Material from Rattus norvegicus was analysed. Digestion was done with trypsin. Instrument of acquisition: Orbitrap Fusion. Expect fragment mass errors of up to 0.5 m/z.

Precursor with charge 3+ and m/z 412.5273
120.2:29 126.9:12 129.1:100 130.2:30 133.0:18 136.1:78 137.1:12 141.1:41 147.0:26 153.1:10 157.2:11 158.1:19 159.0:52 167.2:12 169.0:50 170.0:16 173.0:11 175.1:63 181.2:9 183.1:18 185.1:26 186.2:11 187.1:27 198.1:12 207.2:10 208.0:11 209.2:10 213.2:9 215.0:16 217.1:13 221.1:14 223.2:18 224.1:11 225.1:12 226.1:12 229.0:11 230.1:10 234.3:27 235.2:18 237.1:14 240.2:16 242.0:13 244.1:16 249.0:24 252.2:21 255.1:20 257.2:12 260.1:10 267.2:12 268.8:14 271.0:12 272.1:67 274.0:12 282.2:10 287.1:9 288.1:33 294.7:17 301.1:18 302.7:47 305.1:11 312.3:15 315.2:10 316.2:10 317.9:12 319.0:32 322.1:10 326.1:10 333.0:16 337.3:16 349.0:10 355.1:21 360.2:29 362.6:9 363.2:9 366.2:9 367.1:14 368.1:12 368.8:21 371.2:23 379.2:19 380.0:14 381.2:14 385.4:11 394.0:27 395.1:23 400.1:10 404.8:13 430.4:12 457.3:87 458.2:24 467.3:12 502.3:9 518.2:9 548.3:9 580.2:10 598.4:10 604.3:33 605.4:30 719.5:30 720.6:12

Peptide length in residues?
12 residues long.

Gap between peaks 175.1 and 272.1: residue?
The interval measures 97.0 and matches proline (P), residue mass 97.1.

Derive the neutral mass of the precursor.
Multiplying (m/z − 1.00728) by 3 gives a neutral mass of 1234.560 Da.

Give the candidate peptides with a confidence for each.
EGGEGSDFGKPR
Est. probability: 99%

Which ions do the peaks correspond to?
159.0 (a2) | 169.0 (b2-H2O) | 175.1 (y1) | 244.1 (b3) | 272.1 (y2) | 302.7 (y5++) | 355.1 (b4-H2O) | 360.2 (y6++) | 457.3 (y4) | 458.2 (y4 isotope) | 604.3 (y5) | 719.5 (y6) | 720.6 (y6 isotope)

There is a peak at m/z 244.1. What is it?
The peak at m/z 244.1 is the ion b3, which here means the first 3 residues (EGG), charge 1+.